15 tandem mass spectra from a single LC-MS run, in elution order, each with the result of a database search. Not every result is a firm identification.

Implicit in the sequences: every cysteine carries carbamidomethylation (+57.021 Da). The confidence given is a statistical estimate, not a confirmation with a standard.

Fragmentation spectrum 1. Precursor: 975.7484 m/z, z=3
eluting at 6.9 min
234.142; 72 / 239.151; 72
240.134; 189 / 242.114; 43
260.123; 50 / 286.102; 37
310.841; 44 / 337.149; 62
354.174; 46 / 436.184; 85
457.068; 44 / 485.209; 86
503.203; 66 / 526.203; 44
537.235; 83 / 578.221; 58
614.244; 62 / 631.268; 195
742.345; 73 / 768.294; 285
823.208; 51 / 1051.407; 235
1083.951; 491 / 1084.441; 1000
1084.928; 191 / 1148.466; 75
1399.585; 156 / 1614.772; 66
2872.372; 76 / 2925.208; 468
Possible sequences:
#1 ASTENQKPAGNACACGTRPADACTCEK: high
Modifications: only the fixed ones
Error: -1.2 ppm
Protein match: DUF7871 domain-containing protein (SMACR_00721, A0A8S9A3T3)
Residues the ladder does not order: A1-T3, E4-N5, P8-R18, P19-D21, A22-C23, C25-K27
Annotated peaks: 242.11 [b(3)-18], 260.12 [b(3)], 436.18 [y(3)], 503.20 [b(5)], 526.20 [y(9)(2+)], 537.24 [y(4)], 614.24 [b(6)-17], 631.27 [b(6)], 742.35 [b(7)-17], 768.29 [y(6)], 1051.41 [y(9)], 1083.95 [y(20)(2+)], 2925.21 [precursor]

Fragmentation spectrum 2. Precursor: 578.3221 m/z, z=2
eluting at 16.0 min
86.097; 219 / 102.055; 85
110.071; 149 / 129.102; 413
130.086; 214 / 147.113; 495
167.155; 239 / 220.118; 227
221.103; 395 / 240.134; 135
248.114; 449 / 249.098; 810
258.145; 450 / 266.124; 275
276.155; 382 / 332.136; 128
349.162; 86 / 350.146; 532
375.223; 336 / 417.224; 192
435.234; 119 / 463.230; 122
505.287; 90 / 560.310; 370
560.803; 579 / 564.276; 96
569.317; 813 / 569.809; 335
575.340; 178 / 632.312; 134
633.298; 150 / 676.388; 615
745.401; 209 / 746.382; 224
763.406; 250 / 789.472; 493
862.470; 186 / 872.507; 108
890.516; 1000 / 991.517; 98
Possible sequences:
#1 QHTITSIVEK: very high
Modifications: none
Error: +0.1 ppm
Protein match: TOG domain-containing protein (SMACR_06093, A0A8S8ZKU9)
Residues the ladder does not order: Q1-H2, S6-I7
Annotated peaks: 86.10 [imm(L/I)], 102.06 [imm(E)], 110.07 [imm(H)], 129.10 [y(1)-18], 130.09 [y(1)-17], 147.11 [y(1)], 248.11 [b(2)-18], 249.10 [b(2)-17], 258.15 [y(2)-18], 266.12 [b(2)], 276.16 [y(2)], 349.16 [b(3)-18], 350.15 [b(3)-17], 375.22 [y(3)], 463.23 [b(4)-17], 505.29 [y(9)-18(2+)], 564.28 [b(5)-17], 569.32 [precursor-18(2+)], 569.81 [precursor-17(2+)], 575.34 [y(5)], 676.39 [y(6)], 763.41 [b(7)-18], 789.47 [y(7)], 862.47 [b(8)-18], 872.51 [y(8)-18], 890.52 [y(8)], 991.52 [b(9)-18]

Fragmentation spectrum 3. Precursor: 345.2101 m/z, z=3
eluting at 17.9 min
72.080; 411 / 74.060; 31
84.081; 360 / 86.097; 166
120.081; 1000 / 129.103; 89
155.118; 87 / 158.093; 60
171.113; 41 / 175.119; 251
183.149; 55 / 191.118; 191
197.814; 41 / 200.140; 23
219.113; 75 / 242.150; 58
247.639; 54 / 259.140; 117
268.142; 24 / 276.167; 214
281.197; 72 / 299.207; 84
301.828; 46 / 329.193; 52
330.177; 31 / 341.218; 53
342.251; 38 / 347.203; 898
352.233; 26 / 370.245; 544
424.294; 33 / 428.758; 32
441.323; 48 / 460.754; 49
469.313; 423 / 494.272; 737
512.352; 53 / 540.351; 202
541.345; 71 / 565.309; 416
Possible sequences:
#1 KAVAVAFATR: very high
Modifications: none
Error: +0.4 ppm
Protein match: Mannose-1-phosphate guanyltransferase (SMACR_08304, A0A8S8ZQ17)
Residues the ladder does not order: K1-A2
Annotated peaks: 72.08 [imm(V)], 74.06 [imm(T)], 84.08 [imm(K-17)], 120.08 [imm(F)], 158.09 [y(1)-17], 171.11 [int AV], 175.12 [y(1)], 191.12 [int AF-28], 200.14 [b(2)], 219.11 [int AF], 242.15 [int AVA], 247.64 [y(4)(2+)], 259.14 [y(2)-17], 276.17 [y(2)], 281.20 [b(3)-18], 299.21 [b(3)], 329.19 [y(3)-18], 330.18 [y(3)-17], 341.22 [int AVAV], 342.25 [a(4)], 347.20 [y(3)], 352.23 [b(4)-18], 370.25 [b(4)], 469.31 [b(5)], 494.27 [y(4)], 512.35 [a(6)], 540.35 [b(6)], 565.31 [y(5)]

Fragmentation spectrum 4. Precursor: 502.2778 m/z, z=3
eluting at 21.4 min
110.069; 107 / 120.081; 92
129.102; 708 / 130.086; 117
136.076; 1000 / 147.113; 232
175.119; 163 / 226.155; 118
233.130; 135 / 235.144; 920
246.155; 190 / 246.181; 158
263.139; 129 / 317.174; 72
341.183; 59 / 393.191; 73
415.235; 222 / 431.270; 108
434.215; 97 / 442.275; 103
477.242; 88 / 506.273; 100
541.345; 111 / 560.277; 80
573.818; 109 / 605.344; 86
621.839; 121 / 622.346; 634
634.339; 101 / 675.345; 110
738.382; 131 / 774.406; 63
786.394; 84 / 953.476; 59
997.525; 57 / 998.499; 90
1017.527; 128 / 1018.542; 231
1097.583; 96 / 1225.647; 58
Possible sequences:
#1 YVPKDKVNWEVK: very high
Modifications: none
Error: +2.0 ppm
Protein match: Phosphoacetylglucosamine mutase (SMACR_05188, A0A8S8ZSI7)
Residues the ladder does not order: Y1-V2, P3-K4, D5-K6, N8-E10
Annotated peaks: 129.10 [y(1)-18], 130.09 [y(1)-17], 136.08 [imm(Y)], 147.11 [y(1)], 226.16 [int PK], 235.14 [a(2)], 246.18 [y(2)], 263.14 [b(2)], 341.18 [int PKD], 621.84 [y(10)(2+)], 675.35 [y(5)], 774.41 [y(6)], 1017.53 [y(8)], 1225.65 [y(10)-17]

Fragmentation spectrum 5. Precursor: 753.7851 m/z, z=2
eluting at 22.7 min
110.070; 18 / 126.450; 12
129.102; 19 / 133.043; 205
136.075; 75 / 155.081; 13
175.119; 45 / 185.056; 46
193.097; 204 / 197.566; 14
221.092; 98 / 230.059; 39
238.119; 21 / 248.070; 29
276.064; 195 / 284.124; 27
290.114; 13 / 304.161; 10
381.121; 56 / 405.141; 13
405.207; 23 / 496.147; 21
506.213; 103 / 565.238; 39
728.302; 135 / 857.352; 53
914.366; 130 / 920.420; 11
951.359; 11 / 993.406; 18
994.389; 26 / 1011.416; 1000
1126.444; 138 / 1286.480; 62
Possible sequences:
#1 GYCDPGEYCTER: very high
Modifications: only the fixed ones
Error: +0.3 ppm
Protein match: Uncharacterized protein (SMACR_03324, A0A8S9A071)
Residues the ladder does not order: G1-Y2
Annotated peaks: 133.04 [imm(C(cam))], 136.08 [imm(Y)], 155.08 [int PG], 175.12 [y(1)], 193.10 [a(2)], 221.09 [b(2)], 248.07 [int CD-28], 276.06 [int CD], 284.12 [int PGE], 304.16 [y(2)], 381.12 [b(3)], 405.21 [y(3)], 496.15 [b(4)], 506.21 [y(8)(2+)], 565.24 [y(4)], 728.30 [y(5)], 857.35 [y(6)], 914.37 [y(7)], 993.41 [y(8)-18], 994.39 [y(8)-17], 1011.42 [y(8)], 1126.44 [y(9)], 1286.48 [y(10)]

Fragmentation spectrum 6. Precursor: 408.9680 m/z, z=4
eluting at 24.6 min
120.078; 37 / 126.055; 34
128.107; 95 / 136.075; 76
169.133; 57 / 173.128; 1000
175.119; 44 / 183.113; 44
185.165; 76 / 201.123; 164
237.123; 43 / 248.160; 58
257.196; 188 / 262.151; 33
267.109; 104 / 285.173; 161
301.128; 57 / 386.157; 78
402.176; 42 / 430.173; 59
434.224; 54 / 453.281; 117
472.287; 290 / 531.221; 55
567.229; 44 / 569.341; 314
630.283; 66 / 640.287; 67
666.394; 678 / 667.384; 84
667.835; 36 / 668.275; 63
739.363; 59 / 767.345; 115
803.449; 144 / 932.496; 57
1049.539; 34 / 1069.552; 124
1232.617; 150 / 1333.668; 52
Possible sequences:
#1 SLVTYHEHPPPLSR: very high
Modifications: none
Error: +0.6 ppm
Protein match: Phosphotransferase (SMACR_05818, A0A8S8ZJH6)
Residues the ladder does not order: S1-L2, P11-L12
Annotated peaks: 136.08 [imm(Y)], 173.13 [a(2)], 175.12 [y(1)], 183.11 [b(2)-18], 201.12 [b(2)], 262.15 [y(2)], 267.11 [int HE], 285.17 [y(5)(2+)], 301.13 [int YH], 402.18 [int TYH], 430.17 [int YHE], 472.29 [y(4)], 531.22 [int TYHE], 567.23 [int YHEH], 569.34 [y(5)], 666.39 [y(6)], 803.45 [y(7)], 932.50 [y(8)], 1069.55 [y(9)], 1232.62 [y(10)], 1333.67 [y(11)]

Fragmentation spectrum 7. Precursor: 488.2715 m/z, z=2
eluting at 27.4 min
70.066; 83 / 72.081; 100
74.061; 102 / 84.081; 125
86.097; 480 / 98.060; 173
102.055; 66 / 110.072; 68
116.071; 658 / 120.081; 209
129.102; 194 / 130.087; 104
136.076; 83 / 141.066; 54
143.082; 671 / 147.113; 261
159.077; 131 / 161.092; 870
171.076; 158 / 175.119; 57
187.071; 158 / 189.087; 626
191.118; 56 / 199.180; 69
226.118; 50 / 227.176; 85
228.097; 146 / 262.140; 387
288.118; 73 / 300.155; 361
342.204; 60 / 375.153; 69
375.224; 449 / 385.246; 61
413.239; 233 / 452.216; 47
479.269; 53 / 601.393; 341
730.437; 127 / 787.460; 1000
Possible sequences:
#1 STGEIILDK: very high
Modifications: none
Error: +0.0 ppm
Protein match: Uncharacterized protein (SMACR_09311, A0A8S8ZN81)
Residues the ladder does not order: S1-T2
Annotated peaks: 74.06 [imm(T)], 84.08 [imm(K-17)], 86.10 [imm(L/I)], 102.06 [imm(E)], 129.10 [y(1)-18], 130.09 [y(1)-17], 141.07 [int TG-18], 147.11 [y(1)], 159.08 [int TG], 161.09 [a(2)], 171.08 [b(2)-18], 187.07 [int GE], 189.09 [b(2)], 199.18 [int II-28], 227.18 [int II], 228.10 [b(3)-18], 262.14 [y(2)], 288.12 [int TGE], 300.16 [int GEI], 342.20 [int ILD], 375.15 [b(4)], 375.22 [y(3)], 413.24 [int GEII], 479.27 [precursor-18(2+)], 601.39 [y(5)], 730.44 [y(6)], 787.46 [y(7)]

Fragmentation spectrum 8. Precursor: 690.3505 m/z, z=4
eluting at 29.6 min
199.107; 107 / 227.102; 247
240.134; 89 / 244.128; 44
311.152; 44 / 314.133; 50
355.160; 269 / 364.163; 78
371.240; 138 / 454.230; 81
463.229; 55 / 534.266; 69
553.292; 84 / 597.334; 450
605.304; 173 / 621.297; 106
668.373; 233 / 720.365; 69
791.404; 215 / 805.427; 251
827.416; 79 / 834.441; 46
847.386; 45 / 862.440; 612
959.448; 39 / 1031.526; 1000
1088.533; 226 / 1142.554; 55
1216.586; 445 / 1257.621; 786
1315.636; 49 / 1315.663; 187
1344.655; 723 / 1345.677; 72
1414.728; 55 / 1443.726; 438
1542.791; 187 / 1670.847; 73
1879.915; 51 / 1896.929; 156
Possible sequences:
#1 KEPEHVAAPEQVVSPEPEHAPEPVR: very high
Modifications: none
Error: +0.2 ppm
Protein match: SH3 domain-containing protein (SMACR_07376, A0A8S8ZRZ9)
Residues the ladder does not order: E2-H5, P9-E10, P15-E16, P17-E18, P21-E22, P23-R25
Annotated peaks: 199.11 [int EP-28], 227.10 [int EP], 240.13 [b(2)-18], 311.15 [b(5)(2+)], 314.13 [int SPE], 355.16 [int PEQ], 364.16 [int PEH], 371.24 [y(3)], 454.23 [int PEQV], 463.23 [int PEHV], 534.27 [int PEHVA], 597.33 [y(5)], 605.30 [int PEHVAA], 621.30 [b(5)], 668.37 [y(6)], 720.37 [b(6)], 791.40 [b(7)], 805.43 [y(7)], 827.42 [y(15)-17(2+)], 834.44 [a(8)], 862.44 [b(8)], 1031.53 [y(9)], 1088.53 [b(10)], 1142.55 [y(10)-18], 1216.59 [b(11)], 1257.62 [y(11)], 1315.64 [y(24)(2+)], 1315.66 [b(12)], 1344.66 [y(12)], 1414.73 [b(13)], 1443.73 [y(13)], 1542.79 [y(14)], 1670.85 [y(15)], 1879.92 [y(17)-17], 1896.93 [y(17)]

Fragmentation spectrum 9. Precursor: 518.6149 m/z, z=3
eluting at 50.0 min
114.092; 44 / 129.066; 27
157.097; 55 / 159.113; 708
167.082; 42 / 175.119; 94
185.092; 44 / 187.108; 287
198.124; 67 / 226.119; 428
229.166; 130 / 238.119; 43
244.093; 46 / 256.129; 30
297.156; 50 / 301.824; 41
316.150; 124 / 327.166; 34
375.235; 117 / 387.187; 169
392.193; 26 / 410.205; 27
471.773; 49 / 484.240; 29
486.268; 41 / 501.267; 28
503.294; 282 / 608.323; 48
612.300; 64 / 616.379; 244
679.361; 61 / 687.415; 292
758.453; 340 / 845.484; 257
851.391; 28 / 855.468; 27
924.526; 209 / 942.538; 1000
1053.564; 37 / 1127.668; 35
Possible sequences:
#1 SVEAPQPSAALQSLR: very high
Modifications: none
Error: +1.3 ppm
Protein match: MIF4G domain-containing protein (SMACR_02142, A0A8S8ZRA9)
Residues the ladder does not order: S1-V2, S13-L14
Annotated peaks: 157.10 [int PS-28], 159.11 [a(2)], 167.08 [int PS-18], 175.12 [y(1)], 185.09 [int PS], 187.11 [b(2)], 198.12 [int PQ-28], 226.12 [int PQ], 238.12 [int PSA-18], 256.13 [int PSA], 297.16 [int APQ], 316.15 [b(3)], 327.17 [int PSAA], 375.24 [y(3)], 387.19 [b(4)], 410.21 [int PQPS], 471.77 [y(9)(2+)], 484.24 [b(5)], 486.27 [y(4)-17], 503.29 [y(4)], 612.30 [b(6)], 616.38 [y(5)], 687.42 [y(6)], 758.45 [y(7)], 845.48 [y(8)], 924.53 [y(9)-18], 942.54 [y(9)], 1053.56 [y(10)-17]

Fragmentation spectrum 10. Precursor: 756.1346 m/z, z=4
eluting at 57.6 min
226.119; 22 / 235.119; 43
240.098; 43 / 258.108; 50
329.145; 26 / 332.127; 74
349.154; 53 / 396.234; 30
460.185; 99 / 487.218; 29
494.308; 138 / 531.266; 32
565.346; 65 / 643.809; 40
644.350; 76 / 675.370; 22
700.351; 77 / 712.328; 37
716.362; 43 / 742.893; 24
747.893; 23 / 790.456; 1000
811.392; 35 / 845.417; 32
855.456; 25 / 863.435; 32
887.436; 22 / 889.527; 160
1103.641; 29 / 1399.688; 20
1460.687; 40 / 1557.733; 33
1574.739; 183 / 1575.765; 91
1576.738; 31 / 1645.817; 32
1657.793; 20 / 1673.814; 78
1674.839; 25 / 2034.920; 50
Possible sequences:
#1 MAEQPPYETKFPGLNSENVVPQAPHIK: low
Annotated peaks: 226.12 [int QP], 235.12 [int PH], 240.10 [int EQ-18], 258.11 [int EQ], 329.15 [int AEQ], 332.13 [b(3)], 460.19 [b(4)], 487.22 [int PPYE], 494.31 [y(4)], 531.27 [int PQAPH], 565.35 [y(5)], 644.35 [int PQAPHI], 716.36 [int PPYETK], 790.46 [y(7)], 889.53 [y(8)]

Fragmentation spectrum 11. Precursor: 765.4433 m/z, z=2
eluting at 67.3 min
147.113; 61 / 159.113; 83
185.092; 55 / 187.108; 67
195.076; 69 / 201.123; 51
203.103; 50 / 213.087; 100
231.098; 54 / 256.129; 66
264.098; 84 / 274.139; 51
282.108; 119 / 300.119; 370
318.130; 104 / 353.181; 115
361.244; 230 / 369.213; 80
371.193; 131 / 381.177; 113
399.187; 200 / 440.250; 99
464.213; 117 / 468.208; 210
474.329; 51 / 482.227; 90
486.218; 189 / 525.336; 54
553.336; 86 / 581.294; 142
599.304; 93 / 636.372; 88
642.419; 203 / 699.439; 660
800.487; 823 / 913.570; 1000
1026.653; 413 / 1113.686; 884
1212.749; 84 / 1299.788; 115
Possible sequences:
#1 ETSVSIITGPAITLK: very high
Modifications: none
Error: +0.5 ppm
Protein match: CoA-binding domain-containing protein (SMACR_04741, A0A8S9A8U0)
Residues the ladder does not order: E1-T2, P10-A11, T13-L14
Annotated peaks: 147.11 [y(1)], 159.11 [int SV-28], 187.11 [int SV], 201.12 [int SI], 203.10 [a(2)], 213.09 [b(2)-18], 231.10 [b(2)], 256.13 [int TGP], 274.14 [int SVS], 300.12 [b(3)-18], 318.13 [b(3)], 361.24 [y(3)], 369.21 [int ITGP], 399.19 [b(4)-18], 474.33 [y(4)], 486.22 [b(5)-18], 599.30 [b(6)-18], 642.42 [y(6)], 699.44 [y(7)], 800.49 [y(8)], 913.57 [y(9)], 1026.65 [y(10)], 1113.69 [y(11)], 1212.75 [y(12)], 1299.79 [y(13)]

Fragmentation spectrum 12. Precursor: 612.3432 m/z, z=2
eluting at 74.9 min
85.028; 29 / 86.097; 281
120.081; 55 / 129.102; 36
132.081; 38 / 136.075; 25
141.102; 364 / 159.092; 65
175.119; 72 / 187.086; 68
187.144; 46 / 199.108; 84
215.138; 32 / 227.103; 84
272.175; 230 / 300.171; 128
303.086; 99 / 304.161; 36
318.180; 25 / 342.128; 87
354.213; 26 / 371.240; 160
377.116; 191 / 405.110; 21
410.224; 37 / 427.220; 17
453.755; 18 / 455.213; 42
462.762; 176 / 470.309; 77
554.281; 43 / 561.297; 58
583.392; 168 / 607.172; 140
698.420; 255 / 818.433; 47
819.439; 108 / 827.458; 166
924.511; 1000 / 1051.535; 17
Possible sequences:
#1 IWPEDLVPVR: very high
Modifications: none
Error: +0.7 ppm
Protein match: Catalase (SMACR_04557, A0A8S8ZIV8)
Residues the ladder does not order: I1-W2, P8-V9
Annotated peaks: 86.10 [imm(L/I)], 159.09 [imm(W)], 175.12 [y(1)], 199.11 [int PE-28], 227.10 [int PE], 272.18 [a(2)], 300.17 [b(2)], 342.13 [int PED], 354.21 [y(3)-17], 371.24 [y(3)], 453.76 [y(8)-18(2+)], 455.21 [int PEDL], 462.76 [y(8)(2+)], 470.31 [y(4)], 554.28 [int PEDLV], 583.39 [y(5)], 698.42 [y(6)], 827.46 [y(7)], 924.51 [y(8)]

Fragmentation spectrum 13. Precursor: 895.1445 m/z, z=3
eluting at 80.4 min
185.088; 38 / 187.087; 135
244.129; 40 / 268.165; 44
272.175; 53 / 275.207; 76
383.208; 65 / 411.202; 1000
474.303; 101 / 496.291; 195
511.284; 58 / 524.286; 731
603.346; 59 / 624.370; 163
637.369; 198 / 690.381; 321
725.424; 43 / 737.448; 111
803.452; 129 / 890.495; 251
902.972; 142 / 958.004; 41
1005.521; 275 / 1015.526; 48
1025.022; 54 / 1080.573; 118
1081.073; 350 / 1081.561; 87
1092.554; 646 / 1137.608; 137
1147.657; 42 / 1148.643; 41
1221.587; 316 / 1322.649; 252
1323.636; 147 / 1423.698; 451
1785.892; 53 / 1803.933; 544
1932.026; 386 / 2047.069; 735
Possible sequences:
#1 [Gln->pyro-Glu]-QIWLIDKPGLLTTESDSLSEAQKK: very high
Modifications: cyclisation to pyroglutamate on the N-terminus
Error: +0.0 ppm
Protein match: Malic enzyme (SMACR_00563, A0A8S9A138)
Residues the ladder does not order: Q1-W3, P8-L10, S17-L18, A21-Q22
Annotated peaks: 244.13 [int DK], 268.17 [int PGL], 275.21 [y(2)], 383.21 [a(3)], 411.20 [b(3)], 474.30 [y(4)], 496.29 [a(4)], 524.29 [b(4)], 603.35 [y(5)], 637.37 [b(5)], 690.38 [y(6)], 890.50 [y(8)], 958.00 [y(18)-17(2+)], 1005.52 [y(9)], 1015.53 [y(19)-17(2+)], 1080.57 [y(20)(2+)], 1092.55 [y(10)], 1147.66 [b(10)], 1221.59 [y(11)], 1322.65 [y(12)], 1423.70 [y(13)], 1803.93 [y(17)], 1932.03 [y(18)], 2047.07 [y(19)]

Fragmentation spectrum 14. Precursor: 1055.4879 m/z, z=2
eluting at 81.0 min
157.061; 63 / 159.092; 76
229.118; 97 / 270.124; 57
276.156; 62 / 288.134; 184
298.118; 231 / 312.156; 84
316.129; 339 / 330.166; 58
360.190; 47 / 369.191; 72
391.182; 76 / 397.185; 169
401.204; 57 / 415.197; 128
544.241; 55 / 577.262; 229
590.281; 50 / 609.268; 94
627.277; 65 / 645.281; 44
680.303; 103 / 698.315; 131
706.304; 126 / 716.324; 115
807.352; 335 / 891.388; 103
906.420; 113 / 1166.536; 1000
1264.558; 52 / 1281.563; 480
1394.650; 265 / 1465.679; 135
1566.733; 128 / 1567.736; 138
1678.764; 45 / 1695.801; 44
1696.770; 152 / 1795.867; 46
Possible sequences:
#1 EWVETAIDPYVTEWDEK: very high
Modifications: none
Error: +1.6 ppm
Protein match: Cytochrome b5 heme-binding domain-containing protein (SMACR_08743, A0A8S9A0V0)
Residues the ladder does not order: E1-W2, P9-Y10, E16-K17
Annotated peaks: 159.09 [imm(W)], 229.12 [int VE], 276.16 [y(2)], 288.13 [a(2)], 298.12 [b(2)-18], 312.16 [int VET-18], 316.13 [b(2)], 330.17 [int VET], 360.19 [int PYV], 391.18 [y(3)], 397.19 [b(3)-18], 401.20 [int VETA], 415.20 [b(3)], 544.24 [b(4)], 577.26 [y(4)], 590.28 [int PYVTE], 627.28 [b(5)-18], 698.32 [b(6)-18], 706.30 [y(5)], 716.32 [b(6)], 807.35 [y(6)], 906.42 [y(7)], 1166.54 [y(9)], 1281.56 [y(10)], 1394.65 [y(11)], 1465.68 [y(12)], 1566.73 [y(13)], 1567.74 [y(13) M+1]

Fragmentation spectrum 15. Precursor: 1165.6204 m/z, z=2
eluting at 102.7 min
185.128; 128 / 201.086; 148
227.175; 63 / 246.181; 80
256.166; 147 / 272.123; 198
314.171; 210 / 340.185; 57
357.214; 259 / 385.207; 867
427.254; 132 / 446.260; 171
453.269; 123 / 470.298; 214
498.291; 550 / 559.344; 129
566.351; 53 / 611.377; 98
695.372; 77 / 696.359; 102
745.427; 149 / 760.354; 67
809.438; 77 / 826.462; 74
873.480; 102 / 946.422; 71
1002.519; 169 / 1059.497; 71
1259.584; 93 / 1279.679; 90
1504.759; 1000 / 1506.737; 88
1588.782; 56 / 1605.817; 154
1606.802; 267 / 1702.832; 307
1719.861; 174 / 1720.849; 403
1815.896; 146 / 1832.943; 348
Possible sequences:
#1 IAAEILNTPELYEQWLAEVK: very high
Modifications: none
Error: +2.4 ppm
Protein match: Aspartate aminotransferase (SMACR_08142, A0A8S8ZH96)
Residues the ladder does not order: I1-A2, P9-Y12, A17-E18, V19-K20
Annotated peaks: 185.13 [b(2)], 201.09 [int AE], 227.18 [int IL], 246.18 [y(2)], 256.17 [b(3)], 272.12 [int AAE], 314.17 [int AEI], 340.19 [int PEL], 357.21 [y(3)-18], 385.21 [b(4)], 427.25 [int AEIL], 446.26 [y(4)], 470.30 [a(5)], 498.29 [b(5)], 559.34 [y(5)], 611.38 [b(6)], 745.43 [y(6)], 760.35 [int PELYEQ], 809.44 [b(8)-17], 826.46 [b(8)], 873.48 [y(7)], 1002.52 [y(8)], 1504.76 [y(12)], 1588.78 [y(13)-17], 1605.82 [y(13)], 1702.83 [y(14)-17], 1719.86 [y(14)], 1815.90 [y(15)-17], 1832.94 [y(15)]

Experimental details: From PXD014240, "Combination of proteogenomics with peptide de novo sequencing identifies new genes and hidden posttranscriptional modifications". Source organism: Sordaria macrospora. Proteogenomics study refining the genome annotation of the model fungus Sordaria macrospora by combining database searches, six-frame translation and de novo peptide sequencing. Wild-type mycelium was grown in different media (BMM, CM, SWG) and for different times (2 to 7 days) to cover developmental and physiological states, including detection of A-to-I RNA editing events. Sample details: strain: R19027 (wild type); genotype: wild type; genome: PRJNA391581; material: mycelium; time: 7 days; medium: BMM liquid medium; method: trypsin digestion, pH 8. Digested with trypsin.